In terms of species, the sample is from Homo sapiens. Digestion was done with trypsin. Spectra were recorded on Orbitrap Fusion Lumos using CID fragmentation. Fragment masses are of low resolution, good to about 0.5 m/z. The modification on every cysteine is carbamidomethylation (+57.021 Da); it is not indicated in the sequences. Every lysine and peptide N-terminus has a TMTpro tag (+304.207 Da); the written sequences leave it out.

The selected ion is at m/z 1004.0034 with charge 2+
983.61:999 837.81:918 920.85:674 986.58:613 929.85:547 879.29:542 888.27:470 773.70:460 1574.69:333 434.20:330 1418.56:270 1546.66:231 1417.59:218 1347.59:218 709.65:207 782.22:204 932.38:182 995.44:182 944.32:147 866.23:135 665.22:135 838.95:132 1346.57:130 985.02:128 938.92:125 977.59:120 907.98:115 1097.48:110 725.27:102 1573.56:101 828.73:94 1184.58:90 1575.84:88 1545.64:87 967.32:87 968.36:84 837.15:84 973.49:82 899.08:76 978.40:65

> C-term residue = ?
Leucine or isoleucine, symbol L/I.

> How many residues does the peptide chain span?
Length: 15 residues.

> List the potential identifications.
{"EPGHLEESYAQQTTL": "99%"}

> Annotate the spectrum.
b12^2: 837.81
b13^2: 888.27
b11^2: 773.70
b1: 434.20
b10: 1417.59
b9: 1346.57
b4: 725.27
y14: 1573.56
b11: 1545.64
b6: 967.32

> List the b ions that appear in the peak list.
b1, b4, b6, b9, b10, b11, b12 and b13.

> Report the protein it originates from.
Titin (TTN, Q8WZ42), residues 719 to 733.